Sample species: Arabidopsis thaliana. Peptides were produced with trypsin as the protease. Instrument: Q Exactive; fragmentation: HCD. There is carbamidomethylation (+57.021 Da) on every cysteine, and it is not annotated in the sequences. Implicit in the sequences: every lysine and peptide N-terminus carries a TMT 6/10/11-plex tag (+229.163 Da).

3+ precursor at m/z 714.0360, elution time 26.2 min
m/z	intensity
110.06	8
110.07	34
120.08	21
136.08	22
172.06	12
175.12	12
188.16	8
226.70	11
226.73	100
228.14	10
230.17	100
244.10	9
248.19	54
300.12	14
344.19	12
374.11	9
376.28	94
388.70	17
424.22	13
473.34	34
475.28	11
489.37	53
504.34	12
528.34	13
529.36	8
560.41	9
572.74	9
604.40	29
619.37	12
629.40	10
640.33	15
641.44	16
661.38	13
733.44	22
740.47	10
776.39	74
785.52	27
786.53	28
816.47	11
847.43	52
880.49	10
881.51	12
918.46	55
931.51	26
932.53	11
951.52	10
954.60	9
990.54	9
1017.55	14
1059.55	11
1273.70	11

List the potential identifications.
SASWDAAVQDM[+15.9949]EDLK
Estimated confidence: firm, 99%
Not ruled out: none

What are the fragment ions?
230.17	tag ion
376.28	y1
475.28	b3
489.37	y2
604.40	y3
733.44	y4
776.39	b5
816.47	y5-CH4SO
847.43	b6
880.49	y5
918.46	b7
931.51	y6-CH4SO
932.53	y6-CH4SO isotope
1017.55	b8
1059.55	y7-CH4SO

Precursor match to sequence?
Error in ppm: +14.1 (calculated m/z 714.0259).

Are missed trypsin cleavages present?
Zero missed sites.

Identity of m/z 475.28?
m/z 475.28, ion b3, the first 3 residues (SAS), charge 1+.

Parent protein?
Organellar oligopeptidase A, chloroplastic/mitochondrial (OOP, Q94AM1), residues 398 to 412; the same sequence is also encoded elsewhere (other genes: 3).